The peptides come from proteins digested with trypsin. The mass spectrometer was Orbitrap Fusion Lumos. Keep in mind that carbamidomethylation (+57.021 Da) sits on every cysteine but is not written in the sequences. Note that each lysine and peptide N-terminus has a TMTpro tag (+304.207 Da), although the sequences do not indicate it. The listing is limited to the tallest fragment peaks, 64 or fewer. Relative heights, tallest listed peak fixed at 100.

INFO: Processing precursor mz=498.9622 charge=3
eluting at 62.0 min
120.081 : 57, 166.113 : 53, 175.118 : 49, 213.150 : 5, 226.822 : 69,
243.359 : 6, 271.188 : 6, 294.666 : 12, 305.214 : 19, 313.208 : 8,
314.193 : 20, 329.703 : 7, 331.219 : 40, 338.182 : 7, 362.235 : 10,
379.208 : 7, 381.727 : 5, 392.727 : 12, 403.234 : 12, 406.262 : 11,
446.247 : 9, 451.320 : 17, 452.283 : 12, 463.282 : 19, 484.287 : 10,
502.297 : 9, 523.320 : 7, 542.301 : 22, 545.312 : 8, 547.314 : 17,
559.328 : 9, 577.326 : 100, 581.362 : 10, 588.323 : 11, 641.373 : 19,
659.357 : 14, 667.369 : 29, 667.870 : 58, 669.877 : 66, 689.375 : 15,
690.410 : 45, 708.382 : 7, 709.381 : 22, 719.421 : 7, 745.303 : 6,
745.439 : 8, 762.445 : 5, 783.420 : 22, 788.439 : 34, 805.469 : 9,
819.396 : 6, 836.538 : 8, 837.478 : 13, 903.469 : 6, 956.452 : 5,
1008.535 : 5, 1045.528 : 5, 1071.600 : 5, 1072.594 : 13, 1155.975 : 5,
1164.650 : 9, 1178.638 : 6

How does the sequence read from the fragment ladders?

Precursor m/z = 498.9622, charge = 3+, neutral mass = 1493.865 Da.

y series, read from the C-terminus, starting from water plus a proton (19.018):
y1 175.118: +156.100 = R
y2 331.219: +156.101 = R
y3 446.247: +115.028 = D
y4 559.328: +113.081 = L/I
y6 805.469: +246.141 = a gap that could be F + V
Beyond the last y ion, up to the whole peptide (MH+): 689.40 = an unresolved gap

The b-ion series, read from the N-terminus, with a start of 1.007 (one proton):
b1 406.262: +405.255 = T with the terminal +304.21
b2 463.282: +57.020 = G
b3 577.326: +114.044 = N
b4 690.410: +113.084 = L/I
b5 837.478: +147.068 = F
b(n) 1164.650: +327.172 = an unresolved gap
End of the b ladder to MH+ - H2O: 312.21 = a mass that would fit R + R

Joining the ladders at b 837.478 and y 559.328: 99.07 = V

TGNIFVLDRR is the matched peptide, and its calculated mass is 1493.864 Da. Telling L from I takes more than these masses.

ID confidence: confident, 99%
Assigned peaks:
120.081	immonium F
166.113	y2^2+
175.118	y1
305.214	intact tag
313.208	y2-H2O
314.193	y2-NH3
329.703	y5^2+
331.219	y2
403.234	y6^2+
406.262	b1
446.247	y3
463.282	b2
484.287	internal-VLDR
542.301	y4-NH3
545.312	y9^2+
559.328	y4
577.326	b3
641.373	y5-NH3
690.410	b4
788.439	y6-NH3
805.469	y6
837.478	b5
1071.600	y9-H2O
1072.594	y9-NH3
1164.650	b8
Probably mixed in: FAADVTHIYR/3 at m/z 499.61, with y2 338.182, b2 523.320, y4 588.323, y5 689.375, b4 709.381, y7 903.469